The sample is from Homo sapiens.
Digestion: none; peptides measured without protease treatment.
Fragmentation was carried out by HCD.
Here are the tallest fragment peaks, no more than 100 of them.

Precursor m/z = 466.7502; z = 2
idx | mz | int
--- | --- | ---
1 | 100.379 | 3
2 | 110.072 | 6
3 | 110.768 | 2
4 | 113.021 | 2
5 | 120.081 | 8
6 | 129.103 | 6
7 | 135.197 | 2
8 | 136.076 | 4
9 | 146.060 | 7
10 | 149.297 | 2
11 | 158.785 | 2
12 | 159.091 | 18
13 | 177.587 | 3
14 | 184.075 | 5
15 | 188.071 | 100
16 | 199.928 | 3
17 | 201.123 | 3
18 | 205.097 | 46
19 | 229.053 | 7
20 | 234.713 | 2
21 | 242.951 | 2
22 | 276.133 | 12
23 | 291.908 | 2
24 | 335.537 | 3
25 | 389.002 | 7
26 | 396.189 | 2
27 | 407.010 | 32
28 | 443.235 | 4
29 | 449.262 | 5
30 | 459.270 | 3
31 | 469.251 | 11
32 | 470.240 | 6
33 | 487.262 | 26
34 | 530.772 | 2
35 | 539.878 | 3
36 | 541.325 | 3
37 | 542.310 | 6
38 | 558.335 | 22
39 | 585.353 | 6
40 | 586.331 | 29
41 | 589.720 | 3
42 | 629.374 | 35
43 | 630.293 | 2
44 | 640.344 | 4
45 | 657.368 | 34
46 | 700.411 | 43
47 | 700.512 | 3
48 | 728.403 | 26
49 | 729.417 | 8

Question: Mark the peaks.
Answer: [(205.097, "y1+ +W"), (276.133, "y2+ +A"), (487.262, "b5+"), (586.331, "b6+ +V"), (657.368, "b7+ +A"), (728.403, "b8+ +A"), (469.251, "b5-H2O+"), (470.240, "b5-NH3+"), (640.344, "b7-NH3+"), (459.270, "a5+"), (558.335, "a6+"), (629.374, "a7+"), (700.411, "a8+"), (159.091, "Imm-W")]

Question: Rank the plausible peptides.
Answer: RSAATVAAW
How sure: 0.99

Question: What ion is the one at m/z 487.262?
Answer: m/z 487.262 is labelled b5+, which refers to the first 5 residues (RSAAT), charge 1+.

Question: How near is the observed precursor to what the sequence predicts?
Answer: Theoretical m/z 466.7511; mass error -1.8 ppm.

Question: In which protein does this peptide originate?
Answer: Short transient receptor potential channel 4-associated protein (TRPC4AP, Q8TEL6), residues 17 to 25.

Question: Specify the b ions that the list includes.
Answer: b5, b6, b7 and b8.